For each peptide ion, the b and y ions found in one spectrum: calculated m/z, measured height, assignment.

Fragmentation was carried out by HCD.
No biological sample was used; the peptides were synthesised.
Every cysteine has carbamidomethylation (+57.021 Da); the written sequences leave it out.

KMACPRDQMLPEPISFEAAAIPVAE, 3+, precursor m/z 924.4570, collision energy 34
148.060 37 y1
219.098 35 y2
318.166 6 y3
415.219 100 y4
528.303 6 y5
616.291 13 b10(2+)
729.339 50 b12(2+)
777.865 11 b13(2+)
834.407 30 b14(2+)
877.923 23 b15(2+)
951.457 7 b16(2+)
1015.978 15 b17(2+)
1051.497 14 b18(2+)
1087.016 7 b19(2+)
1122.534 8 b20(2+)
1231.574 20 b10

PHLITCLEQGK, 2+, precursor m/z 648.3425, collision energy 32
147.113 5 y1
204.134 12 y2
235.119 100 b2
332.193 13 y3
348.203 18 b3
461.235 8 y4
461.287 4 b4
562.335 2 b5
574.320 5 y5
599.816 33 y10(2+)
722.365 5 b6
734.350 9 y6
835.398 26 y7
948.482 35 y8
964.492 5 b8
1061.566 47 y9
1092.551 1 b9
1149.572 1 b10
1198.625 4 y10

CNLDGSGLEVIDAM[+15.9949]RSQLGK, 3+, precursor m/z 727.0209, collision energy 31
147.113 16 y1
204.134 25 y2
275.081 100 b2
317.218 15 y3
388.165 27 b3
503.192 4 b4
617.335 7 y11(2+)
647.245 4 b6
681.856 15 y12(2+)
738.398 12 y13(2+)
766.909 30 y14(2+)
810.425 22 y15(2+)
838.935 59 y16(2+)
896.449 66 y17(2+)
906.483 22 y8
952.991 35 y18(2+)
1021.510 25 y9
1134.594 22 y10

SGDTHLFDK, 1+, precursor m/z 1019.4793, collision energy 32
498.194 48 b5
522.292 16 y4
611.278 100 b6
659.351 14 y5
758.347 66 b7
760.399 35 y6
873.374 52 b8

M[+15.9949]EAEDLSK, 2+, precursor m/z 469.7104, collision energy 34
147.113 100 y1
234.145 77 y2
277.085 22 b2
347.229 48 y3
348.122 15 b3
462.256 32 y4
591.298 40 y5
662.336 85 y6
791.378 26 y7

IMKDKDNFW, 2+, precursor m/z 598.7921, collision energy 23
205.097 59 y1
245.132 23 b2
352.166 13 y2
476.730 69 y7(2+)
488.254 10 b4
496.747 55 b8(2+)
542.250 62 y8(2+)
709.330 11 y5
824.357 37 y6
845.419 13 b7
952.452 100 y7
992.487 53 b8
1083.493 25 y8

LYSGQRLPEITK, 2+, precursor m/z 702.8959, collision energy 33
147.113 34 y1
248.160 62 y2
277.155 17 b2
353.188 1 b6(2+)
361.245 16 y3
364.187 1 b3
490.287 2 y4
521.306 4 y9(2+)
522.777 7 b9(2+)
549.267 1 b5
564.822 15 y10(2+)
579.319 2 b10(2+)
587.340 16 y5
646.354 18 y11(2+)
700.424 4 y6
705.368 17 b6
818.452 17 b7
856.525 4 y7
1041.605 12 y9
1044.547 100 b9
1128.637 47 y10
1157.631 33 b10
1258.679 15 b11
1291.700 9 y11

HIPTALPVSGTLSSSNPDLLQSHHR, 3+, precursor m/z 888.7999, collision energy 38
175.119 28 y1
251.150 100 b2
312.178 15 y2
365.716 6 b7(2+)
415.250 3 b8(2+)
445.751 3 y7(2+)
449.237 14 y3
503.265 3 y8(2+)
520.288 13 b5
536.269 22 y4
551.791 7 y9(2+)
633.372 30 b6
664.327 22 y5
777.411 16 y6
829.493 4 b8
890.495 42 y7
1005.522 6 y8
1016.514 7 y19(2+)
1074.594 3 b11
1102.575 47 y9
1216.618 9 y10
1303.650 8 y11
1390.682 12 y12
1477.714 16 y13
1590.798 5 y14
1748.867 4 y16
1835.899 4 y17